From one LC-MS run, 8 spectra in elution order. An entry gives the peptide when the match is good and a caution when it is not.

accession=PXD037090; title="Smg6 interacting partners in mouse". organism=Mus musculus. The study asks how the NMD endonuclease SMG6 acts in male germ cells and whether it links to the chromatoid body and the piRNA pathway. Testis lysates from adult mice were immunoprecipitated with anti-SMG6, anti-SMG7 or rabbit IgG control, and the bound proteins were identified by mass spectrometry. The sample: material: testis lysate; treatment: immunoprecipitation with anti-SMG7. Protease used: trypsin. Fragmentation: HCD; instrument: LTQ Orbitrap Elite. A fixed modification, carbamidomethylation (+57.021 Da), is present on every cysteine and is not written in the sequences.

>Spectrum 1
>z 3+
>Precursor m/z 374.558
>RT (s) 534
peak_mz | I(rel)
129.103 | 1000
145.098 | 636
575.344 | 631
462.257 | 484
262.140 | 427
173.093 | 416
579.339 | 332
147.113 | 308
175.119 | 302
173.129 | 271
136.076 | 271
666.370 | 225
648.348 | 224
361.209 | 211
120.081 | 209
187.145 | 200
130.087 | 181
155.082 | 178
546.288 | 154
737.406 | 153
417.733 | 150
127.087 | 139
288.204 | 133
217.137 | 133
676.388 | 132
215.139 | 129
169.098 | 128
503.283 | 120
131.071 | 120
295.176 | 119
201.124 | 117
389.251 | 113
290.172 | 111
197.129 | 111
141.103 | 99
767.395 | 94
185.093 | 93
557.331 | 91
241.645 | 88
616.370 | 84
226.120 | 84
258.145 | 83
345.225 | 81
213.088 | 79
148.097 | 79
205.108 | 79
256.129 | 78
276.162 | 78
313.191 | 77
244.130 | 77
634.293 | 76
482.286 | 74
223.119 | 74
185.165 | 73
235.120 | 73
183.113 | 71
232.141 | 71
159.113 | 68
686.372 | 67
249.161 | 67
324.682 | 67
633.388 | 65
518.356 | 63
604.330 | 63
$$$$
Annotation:
m/z 175.119: y1+ +R
m/z 288.204: y2+ +L
m/z 767.395: y6+
m/z 575.344: b5+
m/z 417.733: b7++ +MQ
m/z 136.076: imm Y
Possible peptides: {"KILGYMQLR": "50%", "another sequence or form": "50%"}
Precursor neutral mass: 1120.652 Da

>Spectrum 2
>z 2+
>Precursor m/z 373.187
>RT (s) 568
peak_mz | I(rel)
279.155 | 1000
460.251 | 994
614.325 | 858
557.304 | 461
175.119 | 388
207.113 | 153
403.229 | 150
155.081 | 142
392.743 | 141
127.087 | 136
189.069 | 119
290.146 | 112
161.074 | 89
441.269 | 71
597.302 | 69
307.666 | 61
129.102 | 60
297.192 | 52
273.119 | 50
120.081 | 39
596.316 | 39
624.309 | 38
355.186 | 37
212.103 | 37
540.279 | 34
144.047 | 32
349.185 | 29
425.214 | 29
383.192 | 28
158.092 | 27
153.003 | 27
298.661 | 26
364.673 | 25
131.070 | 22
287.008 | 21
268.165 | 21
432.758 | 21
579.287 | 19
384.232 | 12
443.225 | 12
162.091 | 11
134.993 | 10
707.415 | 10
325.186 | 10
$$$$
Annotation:
m/z 175.119: y1+ +R
m/z 290.146: y2+ +D
m/z 403.229: y3+ +I
m/z 460.251: y4+ +G
m/z 557.304: y5+ +P
m/z 279.155: y5++
m/z 614.325: y6+ +G
m/z 307.666: y6++
m/z 189.069: b2+ +MG
m/z 158.092: y1-NH3+
m/z 273.119: y2-NH3+
m/z 443.225: y4-NH3+
m/z 540.279: y5-NH3+
m/z 596.316: y6-H2O+
m/z 597.302: y6-NH3+
m/z 298.661: y6-H2O++
m/z 161.074: a2+
m/z 364.673: prec-NH3++
m/z 127.087: int. GP-CO
m/z 155.081: int. GP
m/z 212.103: int. GPG
m/z 268.165: int. PGI
m/z 325.186: int. GPGI
m/z 383.192: int. PGID
Possible peptides: {"MGPGIDR": "95%"}
Share of listed intensity explained: 85%; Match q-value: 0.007; Species: Mus musculus; Precursor neutral mass: 744.359 Da

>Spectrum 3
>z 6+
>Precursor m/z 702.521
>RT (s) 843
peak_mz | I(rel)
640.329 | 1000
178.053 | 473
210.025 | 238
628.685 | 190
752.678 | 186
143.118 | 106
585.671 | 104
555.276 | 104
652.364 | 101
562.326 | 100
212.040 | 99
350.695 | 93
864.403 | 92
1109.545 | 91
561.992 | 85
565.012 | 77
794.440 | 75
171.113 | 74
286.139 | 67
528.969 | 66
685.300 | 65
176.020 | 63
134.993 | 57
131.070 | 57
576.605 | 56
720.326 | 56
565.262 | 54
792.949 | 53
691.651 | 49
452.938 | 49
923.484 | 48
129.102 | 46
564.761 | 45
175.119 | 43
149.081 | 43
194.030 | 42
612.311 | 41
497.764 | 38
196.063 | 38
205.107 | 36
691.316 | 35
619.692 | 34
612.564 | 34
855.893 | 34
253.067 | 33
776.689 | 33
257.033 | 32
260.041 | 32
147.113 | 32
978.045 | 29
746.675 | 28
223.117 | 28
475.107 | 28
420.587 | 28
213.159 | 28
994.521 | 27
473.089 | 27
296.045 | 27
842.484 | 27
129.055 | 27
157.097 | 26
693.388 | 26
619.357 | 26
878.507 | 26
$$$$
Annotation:
m/z 175.119: y1+ +R
m/z 350.695: y6++
m/z 864.403: y16++
m/z 576.605: y16+++
m/z 691.316: y20+++
m/z 720.326: y21+++ +S
m/z 752.678: y22+++ +P
m/z 420.587: b11+++
m/z 452.938: b12+++ +P
m/z 792.949: b14++ +PM
m/z 528.969: b14+++
m/z 842.484: b15++ +V
m/z 561.992: b15+++
m/z 585.671: b16+++ +A
m/z 628.685: b17+++ +E
m/z 978.045: b18++ +A
m/z 652.364: b18+++
m/z 855.893: y16-NH3++
m/z 562.326: b15+++ M+1
m/z 691.651: y20+++ M+1
Possible peptides: {"RFIPRPRPAAPPPMVAEAPSGGTEPGSEGERAEDSGQRPR": "90%"}
Share of listed intensity explained: 29%; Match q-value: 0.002; Species: Mus musculus; Precursor neutral mass: 4209.082 Da

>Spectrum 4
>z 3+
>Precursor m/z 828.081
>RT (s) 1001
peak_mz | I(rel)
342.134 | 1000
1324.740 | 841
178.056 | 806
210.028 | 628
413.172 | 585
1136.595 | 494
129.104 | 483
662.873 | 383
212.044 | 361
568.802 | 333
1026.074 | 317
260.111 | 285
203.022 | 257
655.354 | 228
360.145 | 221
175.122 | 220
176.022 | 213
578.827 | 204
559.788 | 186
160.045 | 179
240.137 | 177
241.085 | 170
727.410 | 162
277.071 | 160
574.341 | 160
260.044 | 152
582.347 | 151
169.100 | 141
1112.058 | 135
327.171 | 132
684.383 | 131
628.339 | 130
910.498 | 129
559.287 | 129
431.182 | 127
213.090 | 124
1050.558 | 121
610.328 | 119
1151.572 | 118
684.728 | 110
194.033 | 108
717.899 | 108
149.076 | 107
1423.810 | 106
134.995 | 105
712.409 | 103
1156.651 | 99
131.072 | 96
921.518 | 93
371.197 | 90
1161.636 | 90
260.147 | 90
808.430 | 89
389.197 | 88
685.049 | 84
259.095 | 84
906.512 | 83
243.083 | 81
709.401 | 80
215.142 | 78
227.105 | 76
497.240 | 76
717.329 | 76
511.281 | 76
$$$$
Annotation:
m/z 175.122: y1+ +R
m/z 511.281: y4+ +QAH
m/z 910.498: y8+
m/z 1136.595: y10+ +PE
m/z 568.802: y10++
m/z 1112.058: y21++
m/z 260.111: b2+ +MQ
m/z 243.083: b2-NH3+
Possible peptides: {"MQAGEIGEMKDGVPEGTQLQAHR": "60%", "another sequence or form": "40%"}
Precursor neutral mass: 2481.221 Da

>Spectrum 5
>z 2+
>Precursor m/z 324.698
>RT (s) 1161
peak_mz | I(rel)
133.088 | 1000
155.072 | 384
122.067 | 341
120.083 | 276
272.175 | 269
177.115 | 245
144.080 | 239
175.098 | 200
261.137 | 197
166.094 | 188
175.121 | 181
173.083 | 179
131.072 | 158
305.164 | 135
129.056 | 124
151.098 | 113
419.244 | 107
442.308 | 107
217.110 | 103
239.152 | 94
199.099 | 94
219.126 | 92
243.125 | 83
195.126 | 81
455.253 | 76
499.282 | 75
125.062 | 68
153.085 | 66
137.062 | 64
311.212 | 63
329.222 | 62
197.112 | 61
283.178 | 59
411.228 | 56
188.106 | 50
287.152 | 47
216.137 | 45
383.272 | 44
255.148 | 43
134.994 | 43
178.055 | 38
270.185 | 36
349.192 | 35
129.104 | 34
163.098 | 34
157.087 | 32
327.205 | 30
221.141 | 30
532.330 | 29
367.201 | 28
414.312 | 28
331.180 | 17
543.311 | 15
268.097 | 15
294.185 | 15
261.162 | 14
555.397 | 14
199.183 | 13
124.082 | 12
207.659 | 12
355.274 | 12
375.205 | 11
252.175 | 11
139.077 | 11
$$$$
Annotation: no ion series assigned
Possible peptides: no reliable match
Precursor neutral mass: 647.381 Da

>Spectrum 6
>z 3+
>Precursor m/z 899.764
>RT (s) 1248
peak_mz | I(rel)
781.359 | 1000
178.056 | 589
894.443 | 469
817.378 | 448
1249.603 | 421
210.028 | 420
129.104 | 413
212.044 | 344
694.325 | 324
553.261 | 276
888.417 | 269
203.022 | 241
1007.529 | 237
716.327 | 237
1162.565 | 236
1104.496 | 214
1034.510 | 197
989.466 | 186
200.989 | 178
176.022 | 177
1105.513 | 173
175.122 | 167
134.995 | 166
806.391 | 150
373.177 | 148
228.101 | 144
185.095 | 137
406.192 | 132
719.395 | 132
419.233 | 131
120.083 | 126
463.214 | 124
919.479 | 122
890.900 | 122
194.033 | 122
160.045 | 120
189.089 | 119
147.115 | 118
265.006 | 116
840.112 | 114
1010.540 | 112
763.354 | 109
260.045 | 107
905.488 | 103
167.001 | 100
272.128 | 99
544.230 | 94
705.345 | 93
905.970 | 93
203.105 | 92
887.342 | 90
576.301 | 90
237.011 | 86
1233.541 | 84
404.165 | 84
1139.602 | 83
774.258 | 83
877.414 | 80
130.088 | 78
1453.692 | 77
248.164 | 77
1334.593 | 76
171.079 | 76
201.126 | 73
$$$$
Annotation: no ion series assigned
Possible peptides: no reliable match
Precursor neutral mass: 2696.270 Da

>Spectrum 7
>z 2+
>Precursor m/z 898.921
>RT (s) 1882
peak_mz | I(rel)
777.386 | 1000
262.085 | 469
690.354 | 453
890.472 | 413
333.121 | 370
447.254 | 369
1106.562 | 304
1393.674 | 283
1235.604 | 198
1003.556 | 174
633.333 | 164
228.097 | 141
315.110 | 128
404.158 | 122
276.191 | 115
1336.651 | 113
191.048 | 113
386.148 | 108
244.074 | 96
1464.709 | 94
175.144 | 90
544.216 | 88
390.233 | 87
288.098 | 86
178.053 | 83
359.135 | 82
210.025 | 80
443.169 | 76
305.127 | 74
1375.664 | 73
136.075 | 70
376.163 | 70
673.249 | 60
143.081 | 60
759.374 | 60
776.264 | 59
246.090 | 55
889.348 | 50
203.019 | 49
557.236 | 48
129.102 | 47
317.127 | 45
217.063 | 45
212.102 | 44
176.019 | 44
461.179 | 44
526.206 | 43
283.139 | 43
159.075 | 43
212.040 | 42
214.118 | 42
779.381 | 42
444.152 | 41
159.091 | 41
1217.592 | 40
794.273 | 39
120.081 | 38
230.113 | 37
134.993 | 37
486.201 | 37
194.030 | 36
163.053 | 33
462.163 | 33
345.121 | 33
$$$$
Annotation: no ion series assigned
Possible peptides: unknown
Precursor neutral mass: 1795.827 Da

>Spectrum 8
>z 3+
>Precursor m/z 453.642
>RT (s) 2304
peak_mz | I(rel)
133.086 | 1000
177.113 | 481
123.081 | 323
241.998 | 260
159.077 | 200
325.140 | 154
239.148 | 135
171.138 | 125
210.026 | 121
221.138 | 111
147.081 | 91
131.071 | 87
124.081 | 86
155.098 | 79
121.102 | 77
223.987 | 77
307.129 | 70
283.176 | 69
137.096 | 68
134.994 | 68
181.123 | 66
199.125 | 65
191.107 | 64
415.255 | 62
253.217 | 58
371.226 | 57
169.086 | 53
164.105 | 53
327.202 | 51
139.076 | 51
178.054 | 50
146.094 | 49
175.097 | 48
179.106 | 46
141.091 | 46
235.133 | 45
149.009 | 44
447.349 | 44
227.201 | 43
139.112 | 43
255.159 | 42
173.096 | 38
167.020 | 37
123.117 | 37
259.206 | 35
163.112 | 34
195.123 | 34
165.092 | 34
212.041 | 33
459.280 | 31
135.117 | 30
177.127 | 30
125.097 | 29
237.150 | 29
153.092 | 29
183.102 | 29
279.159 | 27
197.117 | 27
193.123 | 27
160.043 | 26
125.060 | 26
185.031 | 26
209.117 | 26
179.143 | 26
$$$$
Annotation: no ion series assigned
Possible peptides: unassigned
Precursor neutral mass: 1357.904 Da